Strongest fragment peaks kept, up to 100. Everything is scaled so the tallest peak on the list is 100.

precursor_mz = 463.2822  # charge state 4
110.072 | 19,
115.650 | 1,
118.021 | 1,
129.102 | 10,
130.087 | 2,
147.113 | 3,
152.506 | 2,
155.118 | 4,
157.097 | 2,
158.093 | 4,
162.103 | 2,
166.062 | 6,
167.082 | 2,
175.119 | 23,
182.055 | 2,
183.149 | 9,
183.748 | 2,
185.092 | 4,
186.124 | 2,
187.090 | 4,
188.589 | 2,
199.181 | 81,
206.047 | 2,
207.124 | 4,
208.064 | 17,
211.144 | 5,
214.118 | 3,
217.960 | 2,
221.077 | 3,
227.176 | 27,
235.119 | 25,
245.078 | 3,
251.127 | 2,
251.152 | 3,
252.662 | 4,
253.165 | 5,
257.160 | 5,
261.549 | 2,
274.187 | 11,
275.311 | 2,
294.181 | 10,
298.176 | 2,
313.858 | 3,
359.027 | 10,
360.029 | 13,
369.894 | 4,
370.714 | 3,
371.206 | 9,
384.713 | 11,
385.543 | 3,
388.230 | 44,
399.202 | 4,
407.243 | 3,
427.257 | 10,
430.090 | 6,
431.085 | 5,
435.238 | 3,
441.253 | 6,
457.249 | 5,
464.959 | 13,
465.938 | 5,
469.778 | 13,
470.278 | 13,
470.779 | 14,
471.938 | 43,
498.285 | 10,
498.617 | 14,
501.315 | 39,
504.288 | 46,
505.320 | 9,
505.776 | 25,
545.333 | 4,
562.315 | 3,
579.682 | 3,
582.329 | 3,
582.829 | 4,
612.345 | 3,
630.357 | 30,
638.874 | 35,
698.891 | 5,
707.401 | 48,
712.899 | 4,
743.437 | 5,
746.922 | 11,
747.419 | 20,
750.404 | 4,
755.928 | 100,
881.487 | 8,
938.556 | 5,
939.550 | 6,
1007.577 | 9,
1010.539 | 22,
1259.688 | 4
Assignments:
y1 +R: 175.119
y2 +V: 274.187
y3 +N: 388.230
y4 +I: 501.315
y5 +E: 630.357
y6 +L: 743.437
y9 2+ +RYT: 582.329
y10 2+ +L: 638.874
y11 2+ +H: 707.401
y11 3+: 471.938
y12 2+ +P: 755.928
y14 3+ +II: 579.682
b2 +LI: 227.176
b9 3+: 369.894
y1-NH3: 158.093
y2-NH3: 257.160
y3-NH3: 371.206
y5-H2O: 612.345
y11-NH3 2+: 698.891
y12-H2O 2+: 746.922
y12-NH3 2+: 747.419
b9-H2O 2+: 545.333
a2: 199.181
int(IP-CO): 183.149
int(NV-CO): 186.124
int(PH-CO): 207.124
int(IP): 211.144
int(NV): 214.118
int(PH): 235.119
int(HL): 251.152
Imm-H: 110.072
y9 2+ iso1: 582.829
Peptide candidates:
- LIIPHLRYTLEINVR - 99%
Precursor mass error: +3.2 ppm; Share of listed intensity explained: 60%; Backbone bonds with an ion: 12 of 14; Organism: Homo sapiens; Residues whose order the peaks leave open: R7-T9

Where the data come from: organism=Homo sapiens. The digesting enzyme was trypsin. Fragmented using HCD.